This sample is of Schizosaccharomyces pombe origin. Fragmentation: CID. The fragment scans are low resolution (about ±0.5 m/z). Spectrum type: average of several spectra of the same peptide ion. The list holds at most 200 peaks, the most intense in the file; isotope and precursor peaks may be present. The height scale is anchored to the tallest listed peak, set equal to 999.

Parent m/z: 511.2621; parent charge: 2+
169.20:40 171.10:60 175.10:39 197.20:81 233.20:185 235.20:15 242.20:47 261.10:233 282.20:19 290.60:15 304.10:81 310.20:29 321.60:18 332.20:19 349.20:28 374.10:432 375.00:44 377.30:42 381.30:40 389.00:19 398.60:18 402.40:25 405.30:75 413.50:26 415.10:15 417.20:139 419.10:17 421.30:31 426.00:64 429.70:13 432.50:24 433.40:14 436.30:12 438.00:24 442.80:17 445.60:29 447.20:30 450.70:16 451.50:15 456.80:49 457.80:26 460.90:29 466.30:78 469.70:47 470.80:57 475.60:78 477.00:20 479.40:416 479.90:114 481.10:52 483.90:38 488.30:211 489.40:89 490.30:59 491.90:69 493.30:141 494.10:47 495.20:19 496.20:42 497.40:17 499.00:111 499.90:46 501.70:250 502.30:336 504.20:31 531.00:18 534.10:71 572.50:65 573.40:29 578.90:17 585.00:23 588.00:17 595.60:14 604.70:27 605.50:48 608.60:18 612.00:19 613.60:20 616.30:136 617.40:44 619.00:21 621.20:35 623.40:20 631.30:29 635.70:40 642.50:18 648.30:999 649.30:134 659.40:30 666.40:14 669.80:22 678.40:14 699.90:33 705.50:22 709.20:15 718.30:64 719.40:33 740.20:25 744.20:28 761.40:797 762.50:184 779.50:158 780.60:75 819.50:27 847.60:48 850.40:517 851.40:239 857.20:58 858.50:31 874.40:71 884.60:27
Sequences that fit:
1. M(+15.99)LLC(+57.02)ALER (firm, 99%)
PTMs: oxidation on M1 and carbamidomethylation on C4 | Formula: C42H76N12O13S2 | Intensity explained: 46% | Cleavages seen: 7 of 7 | Protein match: DNA-directed RNA polymerase II subunit RPB2 (rpb2, Q02061) | Location: 371-378 | Taxon: Schizosaccharomyces pombe
Marked peaks: y1 (175.10); a2 (233.20); b2 (261.10); y2 (304.10); b3 (374.10); b3 13C (375.00); y3 (417.20); y4 (488.30); y4 13C (489.40); p-H2O++ (502.30); y5-NH3 (631.30); y5 (648.30); y5 13C (649.30); b6 (718.30); b6 13C (719.40); y6 (761.40); y6 13C (762.50); y7 (874.40)